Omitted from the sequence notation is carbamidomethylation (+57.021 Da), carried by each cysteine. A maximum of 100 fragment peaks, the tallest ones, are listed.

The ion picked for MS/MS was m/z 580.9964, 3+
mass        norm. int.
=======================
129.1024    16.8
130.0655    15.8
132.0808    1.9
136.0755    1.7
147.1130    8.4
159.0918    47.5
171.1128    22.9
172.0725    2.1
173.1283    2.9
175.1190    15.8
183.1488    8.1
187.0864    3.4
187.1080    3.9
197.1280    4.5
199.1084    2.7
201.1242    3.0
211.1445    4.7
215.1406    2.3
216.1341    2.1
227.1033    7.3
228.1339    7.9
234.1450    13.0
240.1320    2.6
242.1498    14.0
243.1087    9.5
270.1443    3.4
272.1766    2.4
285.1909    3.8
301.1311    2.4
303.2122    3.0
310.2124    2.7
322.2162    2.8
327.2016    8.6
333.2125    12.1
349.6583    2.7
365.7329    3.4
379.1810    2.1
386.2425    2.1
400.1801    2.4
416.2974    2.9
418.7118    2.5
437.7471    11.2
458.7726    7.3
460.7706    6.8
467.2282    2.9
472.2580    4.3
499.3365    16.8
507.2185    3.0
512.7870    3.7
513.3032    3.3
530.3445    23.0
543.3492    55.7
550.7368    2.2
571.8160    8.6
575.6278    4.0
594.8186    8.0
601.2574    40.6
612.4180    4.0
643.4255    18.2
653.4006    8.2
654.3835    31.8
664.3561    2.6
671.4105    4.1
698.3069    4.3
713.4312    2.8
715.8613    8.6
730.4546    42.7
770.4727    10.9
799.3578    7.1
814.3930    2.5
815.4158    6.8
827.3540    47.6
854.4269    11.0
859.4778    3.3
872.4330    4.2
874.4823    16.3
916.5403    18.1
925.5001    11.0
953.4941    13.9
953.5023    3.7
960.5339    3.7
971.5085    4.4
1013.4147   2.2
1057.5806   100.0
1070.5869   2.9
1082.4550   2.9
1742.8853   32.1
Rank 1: EKKELEDVVQPIVSK
Estimated probability: 0.99
Formula: C77H133N19O26 | Cleavages seen: 8 of 14 | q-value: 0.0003 | Source protein: Endoplasmic reticulum chaperone BIP (NEMVEDRAFT_v1g216823, A7SSL5) | Residues: 623-637 | Species: Nematostella vectensis | Precursor neutral mass: 1739.967 Da
What each peak is:
y_1	147.1130
y_2	234.1450
y_3	333.2125
y_5	543.3492
y_5^2	272.1766
y_6	671.4105
y_7	770.4727
b_3	386.2425
b_7	872.4330
b_8	971.5085
b_9	1070.5869
y_1-18	129.1024
y_2-18	216.1341
y_4-17^2	215.1406
y_6-18	653.4006
y_6-17	654.3835
y_6-18^2	327.2016
b_2-18	240.1320
b_7-18	854.4269
b_8-18	953.4941
int PIV	310.2124

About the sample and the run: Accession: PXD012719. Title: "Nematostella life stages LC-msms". Species of origin: Nematostella vectensis. The study compares proteomes, especially toxin abundances, across life stages of the sea anemone Nematostella vectensis. Unfertilized eggs (4 replicates) were re-run separately from other stages to avoid carry-over of abundant adult toxins, and one adult female sample was re-run for comparability with the earlier dataset. The sample was digested using trypsin. Recorded on Q Exactive. Peaks come from MaxQuant's processed lists, in which most multiply charged fragments are given as 1+.